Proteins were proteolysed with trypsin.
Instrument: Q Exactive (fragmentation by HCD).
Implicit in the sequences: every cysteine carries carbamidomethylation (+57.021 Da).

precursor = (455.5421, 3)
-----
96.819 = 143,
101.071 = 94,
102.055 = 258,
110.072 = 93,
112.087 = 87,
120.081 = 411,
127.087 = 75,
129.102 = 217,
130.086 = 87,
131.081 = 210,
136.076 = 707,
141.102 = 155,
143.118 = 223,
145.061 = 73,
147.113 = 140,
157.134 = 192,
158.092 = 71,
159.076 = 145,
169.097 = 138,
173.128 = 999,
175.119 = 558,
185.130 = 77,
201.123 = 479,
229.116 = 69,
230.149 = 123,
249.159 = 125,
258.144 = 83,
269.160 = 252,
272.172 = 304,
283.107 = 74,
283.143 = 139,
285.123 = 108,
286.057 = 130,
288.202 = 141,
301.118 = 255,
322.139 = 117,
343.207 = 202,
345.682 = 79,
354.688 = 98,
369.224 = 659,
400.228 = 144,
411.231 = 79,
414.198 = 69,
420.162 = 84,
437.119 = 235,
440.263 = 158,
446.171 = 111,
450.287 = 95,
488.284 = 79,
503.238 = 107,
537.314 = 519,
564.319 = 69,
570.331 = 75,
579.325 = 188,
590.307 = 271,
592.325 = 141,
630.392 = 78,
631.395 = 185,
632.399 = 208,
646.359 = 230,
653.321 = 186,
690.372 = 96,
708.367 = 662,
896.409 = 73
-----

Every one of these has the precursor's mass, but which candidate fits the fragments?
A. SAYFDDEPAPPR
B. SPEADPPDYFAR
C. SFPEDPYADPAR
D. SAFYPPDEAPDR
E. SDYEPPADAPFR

A, sequence SAYFDDEPAPPR. Matched b and y ion counts: 9 for A, 1 for B, 2 for C, 3 for D and 1 for E.

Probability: 0.99
Peak assignments:
- 102.055: imm(E)
- 112.087: imm(R-NH3)
- 120.081: imm(F)
- 131.081: a2+
- 136.076: imm(Y)
- 158.092: y1-NH3+
- 159.076: b2+
- 175.119: y1+
- 269.160: y5++
- 272.172: y2+
- 322.139: b3+
- 369.224: y3+
- 440.263: y4+
- 537.314: y5+
- 896.409: y8+